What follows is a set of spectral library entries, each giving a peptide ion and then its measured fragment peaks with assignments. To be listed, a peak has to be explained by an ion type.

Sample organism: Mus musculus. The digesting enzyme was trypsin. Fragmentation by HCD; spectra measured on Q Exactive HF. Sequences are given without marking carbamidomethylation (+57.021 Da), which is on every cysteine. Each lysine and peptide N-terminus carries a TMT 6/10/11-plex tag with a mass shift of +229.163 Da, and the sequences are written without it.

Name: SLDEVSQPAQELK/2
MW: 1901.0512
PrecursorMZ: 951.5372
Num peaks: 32
169.098 2 int PA
216.098 3 int SQ
230.170 100 tag ion
289.207 16 a1
297.156 12 int QPA
317.202 40 b1
376.275 50 y1
402.292 8 a2
426.198 17 int PAQE
430.286 12 b2
489.360 37 y2
545.314 82 b3
600.393 3 y3-H2O
618.404 17 y3
646.361 17 a4
674.356 72 b4
729.436 9 y4-NH3
745.431 8 a5
746.465 12 y4
773.425 28 b5
817.498 6 y5
832.464 6 a6
842.447 13 b6-H2O
860.457 26 b6
896.540 3 y6-H2O
914.551 61 y6
960.522 8 a7
970.507 13 b7-H2O
988.516 24 b7
1025.584 9 y7-NH3
1129.645 11 y8
1156.609 3 b9
Match probability: 0.99

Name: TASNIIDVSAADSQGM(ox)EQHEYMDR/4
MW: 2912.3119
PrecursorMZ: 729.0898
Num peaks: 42
136.076 4 Y immonium
141.066 2 int AS-H2O
158.092 2 y1-NH3
159.076 10 int AS
169.097 2 int VS-H2O
175.119 23 y1
187.108 18 int VS
203.066 2 int DS
215.102 7 int DV
216.098 4 int SQ
229.118 6 int ID
230.113 4 int SAA
230.170 20 tag ion
267.108 2 int HE
273.119 6 y2-NH3
284.124 8 y6 3+
290.146 4 y2
302.134 2 int DVS
331.217 4 b1
345.140 4 int SAAD
402.254 8 b2
421.186 6 y3
471.276 5 b3-H2O
489.286 11 b3
575.335 11 a4
584.250 11 y4
585.318 4 b4-H2O
603.330 100 b4
688.419 16 a5
713.292 7 y5
716.415 34 b5
829.499 4 b6
833.326 2 y6-NH3
850.351 19 y6
944.526 15 b7
961.384 2 y7-NH3
978.408 2 y7
1107.449 4 y8
1247.512 9 y10-CH4SO
1248.510 9 y10-CH4SO 13C
1462.592 4 y12-CH4SO
1577.625 2 y13-CH4SO
Match probability: 0.99

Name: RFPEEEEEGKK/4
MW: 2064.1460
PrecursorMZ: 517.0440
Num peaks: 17
120.081 19 F immonium
193.639 22 b1 2+
230.170 100 tag ion
376.276 45 y1
380.221 7 b4 2+
386.271 13 b1
395.781 11 y3 2+
444.743 9 b5 2+
460.303 10 y4 2+
509.264 7 b6 2+
524.824 8 y5 2+
533.341 6 b2
573.785 10 b7 2+
589.344 10 y6 2+
653.865 6 y7 2+
742.408 17 b4-NH3
871.454 11 b5-NH3
Match probability: 0.99

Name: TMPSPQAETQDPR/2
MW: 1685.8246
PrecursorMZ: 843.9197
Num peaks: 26
157.108 1 y1-H2O
158.092 5 y1-NH3
175.119 32 y1
198.124 1 int PQ-CO
226.119 5 int PQ
230.170 13 tag ion
254.161 4 y2-H2O
255.145 12 y2-NH3
272.172 100 y2
297.156 3 int PQA
303.223 6 a1
331.217 18 b1
370.172 1 y3-NH3
426.198 2 int PQAE
434.263 5 a2
444.248 2 b2-H2O
462.258 12 b2
559.312 1 b3
610.284 1 int PSPQAE
618.349 3 a4
628.333 1 b4-H2O
646.343 7 b4
871.455 3 b6
1071.534 1 b8
1225.579 2 y11
1415.666 2 b11
Match probability: 0.99

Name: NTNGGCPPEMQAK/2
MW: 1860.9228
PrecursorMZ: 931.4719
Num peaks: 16
230.170 100 tag ion
324.156 7 int PPE
344.214 17 b1
376.276 28 y1
417.266 8 a2
447.313 21 y2
455.196 6 int PPEM
531.310 5 a3
559.303 7 b3
575.370 7 y3
583.254 4 int PPEMQ
673.346 21 b5
706.412 7 y4
805.382 30 a6
833.374 24 b6
1029.561 27 y7
Match probability: 0.99